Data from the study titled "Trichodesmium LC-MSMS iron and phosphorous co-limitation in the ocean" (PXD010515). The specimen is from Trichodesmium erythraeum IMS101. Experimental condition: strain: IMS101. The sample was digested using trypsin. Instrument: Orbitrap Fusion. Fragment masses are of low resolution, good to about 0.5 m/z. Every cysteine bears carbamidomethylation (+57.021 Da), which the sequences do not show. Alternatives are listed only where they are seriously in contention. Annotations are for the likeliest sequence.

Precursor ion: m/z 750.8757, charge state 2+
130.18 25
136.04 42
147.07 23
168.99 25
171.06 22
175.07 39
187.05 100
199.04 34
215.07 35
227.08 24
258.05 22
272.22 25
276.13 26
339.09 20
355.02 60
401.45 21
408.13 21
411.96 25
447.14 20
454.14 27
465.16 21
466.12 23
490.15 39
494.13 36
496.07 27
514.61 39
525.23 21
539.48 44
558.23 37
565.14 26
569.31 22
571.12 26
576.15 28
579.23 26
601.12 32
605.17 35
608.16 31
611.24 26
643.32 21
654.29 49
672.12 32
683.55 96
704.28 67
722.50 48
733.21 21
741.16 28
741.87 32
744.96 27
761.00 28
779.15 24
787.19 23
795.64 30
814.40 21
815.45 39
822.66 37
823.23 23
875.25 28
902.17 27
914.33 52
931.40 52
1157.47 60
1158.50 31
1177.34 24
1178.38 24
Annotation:
147.07 → y1 +K
276.13 → y2 +E
490.15 → y4 +TI
605.17 → y5 +D
704.28 → y6 +V
931.40 → y8 +QV
466.12 → y8^2+
1157.47 → y10 +PE
579.23 → y10^2+
215.07 → b2 +DV
258.05 → y2-H2O
187.05 → a2
741.87 → prec-H2O^2+
1158.50 → y10 isotope
Leading candidate: DVEPEQVVDTIEK, 0.99
Modified residues: none | Precursor error: +0.9 ppm | Bond coverage: 8 of 12 | Protein match: Radical SAM (Tery_0485, Q118Y3) | Taxon: Trichodesmium erythraeum | Neutral mass: 1499.737 Da | Stretches of unproven order: D1-V2, P4-E5, Q6-V7, T10-I11